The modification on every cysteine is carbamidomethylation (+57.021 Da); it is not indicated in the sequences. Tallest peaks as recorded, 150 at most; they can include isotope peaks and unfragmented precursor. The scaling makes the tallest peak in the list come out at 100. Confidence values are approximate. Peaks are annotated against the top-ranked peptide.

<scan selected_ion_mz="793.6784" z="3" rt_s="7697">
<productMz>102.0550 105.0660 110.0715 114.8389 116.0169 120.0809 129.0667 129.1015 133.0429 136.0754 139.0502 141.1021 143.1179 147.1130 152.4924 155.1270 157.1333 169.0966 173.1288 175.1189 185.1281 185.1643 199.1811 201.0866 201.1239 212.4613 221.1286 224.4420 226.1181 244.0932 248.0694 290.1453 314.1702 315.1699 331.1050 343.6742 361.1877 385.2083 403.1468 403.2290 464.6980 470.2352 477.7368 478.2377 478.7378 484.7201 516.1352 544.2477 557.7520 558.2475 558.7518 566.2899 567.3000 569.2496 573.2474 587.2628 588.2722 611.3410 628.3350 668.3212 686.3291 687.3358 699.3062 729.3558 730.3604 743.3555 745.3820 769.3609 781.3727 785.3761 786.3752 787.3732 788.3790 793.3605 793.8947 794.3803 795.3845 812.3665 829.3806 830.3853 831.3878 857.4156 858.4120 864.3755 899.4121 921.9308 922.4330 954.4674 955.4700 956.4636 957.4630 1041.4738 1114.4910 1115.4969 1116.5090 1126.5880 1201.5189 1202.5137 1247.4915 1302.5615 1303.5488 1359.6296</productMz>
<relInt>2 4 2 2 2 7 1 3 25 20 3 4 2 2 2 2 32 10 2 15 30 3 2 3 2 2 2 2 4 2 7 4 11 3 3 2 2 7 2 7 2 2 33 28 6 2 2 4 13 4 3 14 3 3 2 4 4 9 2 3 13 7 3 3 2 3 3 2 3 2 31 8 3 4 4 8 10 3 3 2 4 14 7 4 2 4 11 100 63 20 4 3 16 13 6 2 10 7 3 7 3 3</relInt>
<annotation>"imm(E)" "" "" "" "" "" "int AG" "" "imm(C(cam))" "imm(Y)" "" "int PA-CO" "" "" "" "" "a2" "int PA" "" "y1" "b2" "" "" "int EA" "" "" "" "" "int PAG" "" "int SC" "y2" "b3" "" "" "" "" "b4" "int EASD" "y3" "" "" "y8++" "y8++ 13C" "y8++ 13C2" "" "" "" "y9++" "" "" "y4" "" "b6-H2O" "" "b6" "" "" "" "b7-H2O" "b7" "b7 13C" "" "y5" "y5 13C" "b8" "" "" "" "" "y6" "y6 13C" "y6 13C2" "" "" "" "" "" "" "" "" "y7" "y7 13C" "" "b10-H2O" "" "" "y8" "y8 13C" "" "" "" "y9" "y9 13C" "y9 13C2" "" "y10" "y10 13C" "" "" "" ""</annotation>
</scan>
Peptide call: ALEASDVGSSCTSCPAGYYIDR (almost certain, 99%)
Calculated mass: 2378.0155 Da; Error: -0.9 ppm; Explained intensity: 74%; Bond coverage: 16 of 21; Protein match: Endosome/lysosome-associated apoptosis and autophagy regulator 1 (ELAPOR1, Q6UXG2); Protein positions: 592-613; Organism: Homo sapiens; Measured neutral mass: 2378.013 Da

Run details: The sample comes from Homo sapiens. Sample details: material: prostate tissue (FFPE); method: Super-SILAC spike-in, Q Exactive; extract: whole cell protein extract, FASP, SAX fractionated. Fragmentation | HCD.